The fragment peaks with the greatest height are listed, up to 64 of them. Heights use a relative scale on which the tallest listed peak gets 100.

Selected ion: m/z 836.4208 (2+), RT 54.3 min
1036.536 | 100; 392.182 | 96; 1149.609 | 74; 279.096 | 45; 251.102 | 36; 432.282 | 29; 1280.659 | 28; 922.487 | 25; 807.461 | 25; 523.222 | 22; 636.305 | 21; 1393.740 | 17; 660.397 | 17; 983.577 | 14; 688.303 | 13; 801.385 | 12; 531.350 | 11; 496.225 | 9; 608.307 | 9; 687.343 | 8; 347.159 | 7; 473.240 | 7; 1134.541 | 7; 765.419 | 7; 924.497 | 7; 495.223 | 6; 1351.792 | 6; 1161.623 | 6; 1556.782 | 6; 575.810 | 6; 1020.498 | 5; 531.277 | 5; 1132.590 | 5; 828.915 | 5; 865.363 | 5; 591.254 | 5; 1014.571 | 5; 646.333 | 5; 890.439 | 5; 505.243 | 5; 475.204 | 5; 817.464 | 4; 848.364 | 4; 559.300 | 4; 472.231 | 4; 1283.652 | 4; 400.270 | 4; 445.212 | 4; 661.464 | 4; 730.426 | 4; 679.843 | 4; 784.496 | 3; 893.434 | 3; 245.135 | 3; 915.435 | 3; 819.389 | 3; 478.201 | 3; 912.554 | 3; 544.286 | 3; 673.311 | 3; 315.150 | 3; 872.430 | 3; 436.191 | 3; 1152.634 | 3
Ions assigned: 432.282 is y4, 531.350 is y5 +V, 660.397 is y6 +E, 807.461 is y7 +F, 922.487 is y8 +D, 1036.536 is y9 +N, 1149.609 is y10 +L, 1280.659 is y11 +M, 1393.740 is y12 +L, 279.096 is b2 +DY, 392.182 is b3 +L, 523.222 is b4 +M, 636.305 is b5 +L, 1132.590 is y10-NH3, 251.102 is a2, 608.307 is a5
Proposed sequence: DYLMLNDFEVTLAK (0.99)
Modifications: none
Chemical formula: C76H118N16O24S
Precursor error: +2.7 ppm
Order not fixed by the main ion series: D1-Y2, T11-K14

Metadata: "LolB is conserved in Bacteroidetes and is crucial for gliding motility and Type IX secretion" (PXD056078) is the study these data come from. Sample species: Flavobacterium johnsoniae. Proteins were cut into peptides with trypsin. Instrument of acquisition: timsTOF Pro.